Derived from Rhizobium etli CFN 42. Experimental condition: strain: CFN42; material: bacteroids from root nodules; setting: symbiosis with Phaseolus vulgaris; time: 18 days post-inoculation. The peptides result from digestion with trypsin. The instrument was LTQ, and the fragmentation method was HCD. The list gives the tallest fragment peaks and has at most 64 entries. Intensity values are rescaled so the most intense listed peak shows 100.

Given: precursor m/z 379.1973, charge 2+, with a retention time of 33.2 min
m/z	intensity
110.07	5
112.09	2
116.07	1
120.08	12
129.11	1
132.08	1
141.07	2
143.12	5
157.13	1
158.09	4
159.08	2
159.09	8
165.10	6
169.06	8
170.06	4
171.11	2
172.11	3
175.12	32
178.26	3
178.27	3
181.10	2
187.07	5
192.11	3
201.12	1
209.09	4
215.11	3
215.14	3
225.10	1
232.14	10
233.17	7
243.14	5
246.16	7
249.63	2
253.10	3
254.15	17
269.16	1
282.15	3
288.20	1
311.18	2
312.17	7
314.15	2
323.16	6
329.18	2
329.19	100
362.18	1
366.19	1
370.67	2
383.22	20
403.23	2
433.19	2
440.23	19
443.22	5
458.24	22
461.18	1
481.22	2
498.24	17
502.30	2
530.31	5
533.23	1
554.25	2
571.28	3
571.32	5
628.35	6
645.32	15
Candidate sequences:
1. EGIEPGR (99%)
Chemical formula: C31H52N10O12; Precursor mass error: +4.5 ppm; Backbone bonds with an ion: 6 of 6; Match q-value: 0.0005; Protein's organism: Rhizobium etli; Neutral mass: 756.380 Da; Order taken from the database: none
Ion assignments: 112.09 = R-NH3 immonium, 143.12 = int. GI-CO, 158.09 = y1-NH3, 159.08 = a2, 169.06 = b2-H2O, 171.11 = int. GI, 175.12 = y1, 187.07 = b2, 215.11 = y2-NH3, 215.14 = int. IE-CO, 232.14 = y2, 243.14 = int. IE, 282.15 = b3-H2O, 311.18 = y3-H2O, 312.17 = y3-NH3, 329.19 = y3, 440.23 = y4-H2O, 458.24 = y4, 571.32 = y5, 628.35 = y6